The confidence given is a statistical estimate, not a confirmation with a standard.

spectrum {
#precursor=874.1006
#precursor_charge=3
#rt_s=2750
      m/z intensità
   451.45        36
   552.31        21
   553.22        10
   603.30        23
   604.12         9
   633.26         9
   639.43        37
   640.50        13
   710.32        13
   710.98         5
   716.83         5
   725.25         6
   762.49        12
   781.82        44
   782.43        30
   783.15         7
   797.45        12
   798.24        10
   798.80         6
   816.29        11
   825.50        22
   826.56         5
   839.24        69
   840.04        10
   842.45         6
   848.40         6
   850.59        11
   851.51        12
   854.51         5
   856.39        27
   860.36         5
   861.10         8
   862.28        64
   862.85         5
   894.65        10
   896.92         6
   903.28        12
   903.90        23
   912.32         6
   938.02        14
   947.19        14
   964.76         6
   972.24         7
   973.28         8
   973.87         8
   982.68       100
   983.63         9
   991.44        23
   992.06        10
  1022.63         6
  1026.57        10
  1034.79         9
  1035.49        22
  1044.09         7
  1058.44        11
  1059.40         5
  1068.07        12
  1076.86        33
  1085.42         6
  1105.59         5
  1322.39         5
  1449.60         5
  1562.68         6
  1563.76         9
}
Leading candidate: [TMTpro]-GAEAEGGDNSEQLSSSSASTK[TMTpro] (confident)
Molecular formula: C93[13C]14H176N26[15N]4O45 | Backbone bonds with an ion: 11 of 20 | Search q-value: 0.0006 | From protein: IQ motif and SEC7 domain-containing protein 3 (Iqsec3, Q3TES0) | Residues: 589-609 | Species: Mus musculus
Annotated peaks: 451.45 (y1+); 552.31 (y2+); 553.22 (y2+ M+1); 633.26 (b4+); 639.43 (y3+); 640.50 (y3+ M+1); 710.32 (y4+); 725.25 (b12++); 762.49 (b5+); 781.82 (b13++); 797.45 (y5+); 816.29 (b14-H2O++); 825.50 (b14++); 848.40 (a7+); 903.90 (b16-H2O++ or b16-NH3++); 912.32 (b16++); 947.19 (b17-H2O++); 982.68 (b18-H2O++); 991.44 (b8+ or b18++); 1034.79 (b19++); 1058.44 (y8+); 1059.40 (y8+ M+1); 1105.59 (b9+); 1449.60 (b12+); 1562.68 (b13+)

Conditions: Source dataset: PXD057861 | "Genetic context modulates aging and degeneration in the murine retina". Sample species: Mus musculus. Conditions of this sample: material: retina; mixed conditions: nine mouse strains at 4, 12 and 18 months, both sexes, plus pooled carrier channel. The peptides come from proteins digested with trypsin. Mass spectrometer Orbitrap Eclipse, fragmentation CID. Fragment masses are of low resolution, good to about 0.5 m/z.